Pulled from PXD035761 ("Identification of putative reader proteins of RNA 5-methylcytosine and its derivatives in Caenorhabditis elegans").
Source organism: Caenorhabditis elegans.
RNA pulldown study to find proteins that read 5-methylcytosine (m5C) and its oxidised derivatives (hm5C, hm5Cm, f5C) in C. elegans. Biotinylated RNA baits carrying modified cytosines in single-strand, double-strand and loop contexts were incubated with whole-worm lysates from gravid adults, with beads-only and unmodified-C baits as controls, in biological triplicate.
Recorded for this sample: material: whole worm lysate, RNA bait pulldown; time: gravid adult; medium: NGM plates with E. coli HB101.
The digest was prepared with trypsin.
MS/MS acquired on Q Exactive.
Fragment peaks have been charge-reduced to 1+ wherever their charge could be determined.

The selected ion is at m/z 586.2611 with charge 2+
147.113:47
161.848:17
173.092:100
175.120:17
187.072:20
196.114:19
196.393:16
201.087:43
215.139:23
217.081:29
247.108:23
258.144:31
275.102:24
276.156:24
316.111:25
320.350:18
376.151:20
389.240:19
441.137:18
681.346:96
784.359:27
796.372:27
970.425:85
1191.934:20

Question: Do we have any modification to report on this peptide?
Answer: Yes, namely cyclisation to pyroglutamate on the N-terminus.

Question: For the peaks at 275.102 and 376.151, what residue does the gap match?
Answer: The distance between the peaks is 101.049, which fits the residue mass of threonine (T), 101.048.

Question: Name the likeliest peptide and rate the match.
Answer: (-17.03)-QYTDYEIEK
Chance of being right: 99%

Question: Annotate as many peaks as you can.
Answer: 681.346 -> y5, 147.113 -> y1, 258.144 -> y2-H2O, 796.372 -> y6, 276.156 -> y2, 275.102 -> b2, 247.108 -> a2, 376.151 -> b3, 389.240 -> y3

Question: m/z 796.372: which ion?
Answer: The peak at m/z 796.372 is y6: the last 6 residues (DYEIEK), charge 1+.

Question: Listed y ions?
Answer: y1, y2, y3, y5 and y6.